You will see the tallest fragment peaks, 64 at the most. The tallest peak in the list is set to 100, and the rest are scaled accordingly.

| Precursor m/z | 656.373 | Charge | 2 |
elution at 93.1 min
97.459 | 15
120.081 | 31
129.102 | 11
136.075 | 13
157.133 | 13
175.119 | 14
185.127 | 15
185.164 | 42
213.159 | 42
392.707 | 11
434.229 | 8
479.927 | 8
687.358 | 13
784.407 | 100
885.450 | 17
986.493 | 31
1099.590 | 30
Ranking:
  LVLTTPPSAAWR: firm, 99%
Formula: C61H98N16O16
Calculated mass: 1310.7347 Da
Bond coverage: 6 of 11
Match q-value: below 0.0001
From protein: S-adenosyl-L-methionine-dependent methyltransferase (CHLRE_11g478300v5, A0A2K3D8H7)
Position in protein: 258-269
Organism: Chlamydomonas reinhardtii
Observed mass: 1310.731 Da
Order not fixed by the main ion series: L1-V2, P7-W11
Matched peaks: 175.119 y1; 687.358 y6; 784.407 y7; 392.707 y7++; 885.450 y8; 986.493 y9; 1099.590 y10; 213.159 b2; 434.229 y8-H2O++; 185.164 a2

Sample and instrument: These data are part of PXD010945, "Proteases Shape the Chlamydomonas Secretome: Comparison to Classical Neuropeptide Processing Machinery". The sample is from Chlamydomonas reinhardtii. Recorded for this sample: material: soluble secretome of mating gametes; extract: SDS-PAGE gel slice, tryptic digest. The protein sample was treated with trypsin for digestion. Run on Orbitrap Fusion.